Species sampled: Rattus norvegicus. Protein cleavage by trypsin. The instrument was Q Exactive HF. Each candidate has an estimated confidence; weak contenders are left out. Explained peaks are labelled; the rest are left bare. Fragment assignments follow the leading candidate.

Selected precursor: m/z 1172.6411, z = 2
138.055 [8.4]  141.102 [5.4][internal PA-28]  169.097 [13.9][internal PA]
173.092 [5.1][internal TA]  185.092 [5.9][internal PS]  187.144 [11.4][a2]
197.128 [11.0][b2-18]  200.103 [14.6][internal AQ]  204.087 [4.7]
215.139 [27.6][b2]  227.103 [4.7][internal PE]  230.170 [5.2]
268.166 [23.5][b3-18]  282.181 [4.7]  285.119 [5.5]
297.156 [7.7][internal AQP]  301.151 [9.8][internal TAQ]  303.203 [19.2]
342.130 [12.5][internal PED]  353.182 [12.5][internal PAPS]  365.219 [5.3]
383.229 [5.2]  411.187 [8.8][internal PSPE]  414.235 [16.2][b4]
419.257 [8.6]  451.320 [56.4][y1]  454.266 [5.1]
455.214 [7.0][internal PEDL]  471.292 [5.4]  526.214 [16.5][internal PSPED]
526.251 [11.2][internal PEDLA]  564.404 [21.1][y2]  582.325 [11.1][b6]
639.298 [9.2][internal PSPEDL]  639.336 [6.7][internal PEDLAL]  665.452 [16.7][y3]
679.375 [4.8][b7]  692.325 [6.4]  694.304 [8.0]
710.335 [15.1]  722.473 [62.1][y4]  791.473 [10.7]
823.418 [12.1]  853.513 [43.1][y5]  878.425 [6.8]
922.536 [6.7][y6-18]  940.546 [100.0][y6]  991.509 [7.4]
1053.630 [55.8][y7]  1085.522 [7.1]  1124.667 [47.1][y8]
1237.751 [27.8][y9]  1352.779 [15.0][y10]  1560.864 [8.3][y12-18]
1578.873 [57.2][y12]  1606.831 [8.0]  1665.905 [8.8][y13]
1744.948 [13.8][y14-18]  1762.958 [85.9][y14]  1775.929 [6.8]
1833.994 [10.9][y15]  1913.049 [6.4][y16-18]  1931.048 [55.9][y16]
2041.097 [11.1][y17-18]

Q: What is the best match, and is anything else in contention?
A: {"LTAQPAPSPEDLALSMGTIK[+304.2071]": "confident, 99%"}

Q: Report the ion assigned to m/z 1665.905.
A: m/z 1665.905 is due to y13, that is, the last 13 residues (SPEDLALSMGTIK), charge 1+.

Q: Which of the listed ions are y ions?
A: y1, y2, y3, y4, y5, y6, y7, y8, y9, y10, y12, y13, y14, y15 and y16.

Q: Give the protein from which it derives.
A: Alpha-1-inhibitor 3 (A1i3, P14046), residues 1220 to 1239; the same sequence is also encoded elsewhere (other genes: 2).

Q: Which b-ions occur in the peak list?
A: b2, b4, b6 and b7.